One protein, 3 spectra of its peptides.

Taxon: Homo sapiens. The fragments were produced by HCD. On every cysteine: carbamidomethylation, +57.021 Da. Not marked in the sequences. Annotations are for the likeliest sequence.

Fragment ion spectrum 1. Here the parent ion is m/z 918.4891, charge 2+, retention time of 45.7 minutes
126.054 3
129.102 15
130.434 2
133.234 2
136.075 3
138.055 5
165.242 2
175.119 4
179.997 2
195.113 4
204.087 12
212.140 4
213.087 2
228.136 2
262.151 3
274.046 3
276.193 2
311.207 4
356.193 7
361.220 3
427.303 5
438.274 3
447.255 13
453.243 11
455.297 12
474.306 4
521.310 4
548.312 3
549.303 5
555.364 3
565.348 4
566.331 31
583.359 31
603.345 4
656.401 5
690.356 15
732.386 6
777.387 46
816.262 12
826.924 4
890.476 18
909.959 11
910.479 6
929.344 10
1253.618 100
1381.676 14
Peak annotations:
175.119	y1 +R
262.151	y2 +S
361.220	y3 +V
474.306	y4 +I
603.345	y5 +E
732.386	y6 +E
1253.618	y10
1381.676	y11 +Q
455.297	b4
583.359	b5 +Q
438.274	b4-17
565.348	b5-18
566.331	b5-17
427.303	a4
555.364	a5
228.136	int NL
356.193	int NLQ
453.243	int NLQP
136.075	immonium Y
Peptide call: KVNLQPFNYEEIVSR
Certainty: very high, 99%
Competing matches: none found

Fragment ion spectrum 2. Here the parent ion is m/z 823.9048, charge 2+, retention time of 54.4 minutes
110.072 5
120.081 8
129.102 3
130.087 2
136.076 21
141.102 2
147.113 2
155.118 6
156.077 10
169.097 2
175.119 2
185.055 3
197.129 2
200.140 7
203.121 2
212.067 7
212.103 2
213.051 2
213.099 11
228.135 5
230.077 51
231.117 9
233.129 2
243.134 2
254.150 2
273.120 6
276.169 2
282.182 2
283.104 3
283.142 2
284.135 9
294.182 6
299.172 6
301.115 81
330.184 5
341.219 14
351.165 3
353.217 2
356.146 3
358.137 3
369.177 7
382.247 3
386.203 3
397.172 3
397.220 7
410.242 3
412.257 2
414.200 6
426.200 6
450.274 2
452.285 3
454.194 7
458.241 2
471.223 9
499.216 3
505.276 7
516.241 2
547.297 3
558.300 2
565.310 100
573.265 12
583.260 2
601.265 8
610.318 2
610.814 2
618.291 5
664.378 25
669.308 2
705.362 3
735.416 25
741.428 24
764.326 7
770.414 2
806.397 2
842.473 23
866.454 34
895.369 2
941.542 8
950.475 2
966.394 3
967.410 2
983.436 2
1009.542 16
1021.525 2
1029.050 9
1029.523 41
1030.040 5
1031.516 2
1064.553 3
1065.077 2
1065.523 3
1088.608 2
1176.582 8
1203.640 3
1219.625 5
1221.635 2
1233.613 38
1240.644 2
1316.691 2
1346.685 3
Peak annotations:
156.077	y1 +H
213.099	y2 +G
284.135	y3 +A
397.220	y4 +L
565.310	y6 +PA
664.378	y7 +V
735.416	y8 +A
866.454	y9 +M
1029.523	y10 +Y
1176.582	y11 +F
1233.613	y12 +G
1346.685	y13 +I
230.077	b2 +DN
301.115	b3 +A
414.200	b4 +I
471.223	b5 +G
618.291	b6 +F
983.436	b9 +YMA
212.067	b2-18
213.051	b2-17
283.104	b3-18
397.172	b4-17
454.194	b5-17
601.265	b6-17
764.326	b7-17
895.369	b8-17
966.394	b9-17
273.120	a3
386.203	a4
141.102	int PA-28
169.097	int PA
197.129	int VP
282.182	int PAL
299.172	int NAI
353.217	int PALA
410.242	int PALAG
110.072	immonium H
120.081	immonium F
136.076	immonium Y
Peptide call: DNAIGFYMAVPALAGH
Certainty: very high, 98%
Competing matches: none found

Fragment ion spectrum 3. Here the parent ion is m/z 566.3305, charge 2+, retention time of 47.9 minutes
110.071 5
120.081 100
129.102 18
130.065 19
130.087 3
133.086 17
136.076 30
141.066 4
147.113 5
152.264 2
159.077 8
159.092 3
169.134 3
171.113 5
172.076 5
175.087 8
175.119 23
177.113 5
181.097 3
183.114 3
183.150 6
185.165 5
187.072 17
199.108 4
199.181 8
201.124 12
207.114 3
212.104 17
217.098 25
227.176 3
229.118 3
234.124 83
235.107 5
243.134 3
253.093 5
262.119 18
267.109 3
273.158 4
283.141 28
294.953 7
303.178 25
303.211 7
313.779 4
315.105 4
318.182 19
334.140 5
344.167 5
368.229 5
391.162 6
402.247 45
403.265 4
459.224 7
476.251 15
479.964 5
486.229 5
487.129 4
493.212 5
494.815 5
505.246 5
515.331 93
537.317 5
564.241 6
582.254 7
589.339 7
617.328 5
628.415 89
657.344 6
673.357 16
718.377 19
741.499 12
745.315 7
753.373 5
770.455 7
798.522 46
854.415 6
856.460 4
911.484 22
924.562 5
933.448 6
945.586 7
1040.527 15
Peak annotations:
175.119	y1 +R
303.178	y2 +Q
402.247	y3 +V
515.331	y4 +L
628.415	y5 +I
741.499	y6 +L
798.522	y7 +G
945.586	y8 +F
187.072	b2 +GE
334.140	b3 +F
391.162	b4 +G
617.328	b6 +LI
159.077	a2
589.339	a6
171.113	int GL
199.181	int LI-28
227.176	int LI
318.182	int FGL
120.081	immonium F
Peptide call: GEFGLILVQR
Certainty: very high, 99%
Competing matches: none found

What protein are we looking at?
Epidermal growth factor-like protein 6 (EGFL6, Q8IUX8).

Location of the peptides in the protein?
KVNLQPFNYEEIVSR (310-324), GEFGLILVQR (375-384), DNAIGFYMAVPALAGH (427-442).

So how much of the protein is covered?
Of the 553 residues in the protein, the peptides cover 41, or 7%.